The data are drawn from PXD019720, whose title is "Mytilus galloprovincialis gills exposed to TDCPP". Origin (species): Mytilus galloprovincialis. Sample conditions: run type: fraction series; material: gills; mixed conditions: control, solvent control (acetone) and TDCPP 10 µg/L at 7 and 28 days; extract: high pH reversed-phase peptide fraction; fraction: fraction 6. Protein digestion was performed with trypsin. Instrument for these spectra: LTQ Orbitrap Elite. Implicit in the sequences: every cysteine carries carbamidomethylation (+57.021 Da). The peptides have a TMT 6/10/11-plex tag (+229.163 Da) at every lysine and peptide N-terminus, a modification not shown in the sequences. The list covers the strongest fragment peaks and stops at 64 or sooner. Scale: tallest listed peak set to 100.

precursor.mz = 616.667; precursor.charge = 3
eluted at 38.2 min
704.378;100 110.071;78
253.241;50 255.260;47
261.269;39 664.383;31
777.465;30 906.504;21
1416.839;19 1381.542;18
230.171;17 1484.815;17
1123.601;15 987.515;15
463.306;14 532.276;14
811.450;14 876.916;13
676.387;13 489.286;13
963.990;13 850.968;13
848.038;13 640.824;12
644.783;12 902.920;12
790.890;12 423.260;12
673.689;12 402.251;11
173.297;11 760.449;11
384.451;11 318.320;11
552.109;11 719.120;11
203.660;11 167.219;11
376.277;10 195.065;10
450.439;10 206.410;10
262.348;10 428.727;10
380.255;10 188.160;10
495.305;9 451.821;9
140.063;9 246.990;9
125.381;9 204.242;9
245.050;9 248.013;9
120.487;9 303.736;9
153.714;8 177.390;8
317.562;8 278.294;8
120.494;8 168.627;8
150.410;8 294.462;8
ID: TASQSHTELSNSK - very high
Elemental formula: C71[13C]8H132N20[15N]2O28; Cleavages seen: 8 of 12; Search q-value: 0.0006; Protein: protein-tyrosine-phosphatase (MGAL_10B063198, A0A8B6H169); Species: Mytilus galloprovincialis
Fragment annotation: 110.071: H immonium, 230.171: cleaved tag, 376.277: y1, 402.251: b2, 463.306: y2, 489.286: b3, 664.383: y4, 704.378: b5, 760.449: y5-17, 777.465: y5, 906.504: y6